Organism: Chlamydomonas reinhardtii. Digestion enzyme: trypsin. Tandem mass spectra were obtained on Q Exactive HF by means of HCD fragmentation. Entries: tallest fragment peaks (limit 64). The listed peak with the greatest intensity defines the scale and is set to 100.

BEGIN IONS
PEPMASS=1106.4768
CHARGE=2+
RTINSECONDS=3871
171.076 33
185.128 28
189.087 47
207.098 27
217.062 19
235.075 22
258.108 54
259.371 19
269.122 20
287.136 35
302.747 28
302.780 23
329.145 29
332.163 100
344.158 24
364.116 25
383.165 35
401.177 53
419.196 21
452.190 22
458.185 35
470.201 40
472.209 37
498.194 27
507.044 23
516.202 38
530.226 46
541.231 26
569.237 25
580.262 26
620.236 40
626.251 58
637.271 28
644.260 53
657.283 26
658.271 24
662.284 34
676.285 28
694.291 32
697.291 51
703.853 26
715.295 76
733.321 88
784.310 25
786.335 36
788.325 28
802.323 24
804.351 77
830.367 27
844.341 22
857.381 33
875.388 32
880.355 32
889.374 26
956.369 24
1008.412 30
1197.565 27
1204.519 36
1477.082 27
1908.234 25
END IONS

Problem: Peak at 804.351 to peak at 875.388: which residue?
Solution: The separation is 71.037, consistent with alanine (A) at residue mass 71.037.

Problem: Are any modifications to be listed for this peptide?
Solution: Yes. To report: oxidation on M3.

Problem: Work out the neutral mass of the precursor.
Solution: Applying (m/z − 1.00728) × 2 yields 2210.939 Da.

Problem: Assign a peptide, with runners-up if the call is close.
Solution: AIM[+15.9949]SEGGAAADDVGADAGGSGAASST
Reliability: 99%

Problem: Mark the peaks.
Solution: 185.128 -> b2; 189.087 -> y2-H2O; 207.098 -> y2; 217.062 -> M[+15.9949]S-H2O internal; 235.075 -> M[+15.9949]S internal; 258.108 -> AAD internal; 287.136 -> SGAA internal; 329.145 -> AAAD internal; 332.163 -> b3; 364.116 -> M[+15.9949]SE internal; 419.196 -> b4; 530.226 -> b5-H2O; 580.262 -> y7; 637.271 -> y8; 644.260 -> b7-H2O; 662.284 -> b7; 676.285 -> y9-H2O; 694.291 -> y9; 715.295 -> b8-H2O; 733.321 -> b8; 786.335 -> b9-H2O; 804.351 -> b9; 857.381 -> b10-H2O; 875.388 -> b10; 880.355 -> y11; 1008.412 -> y13; 1204.519 -> b13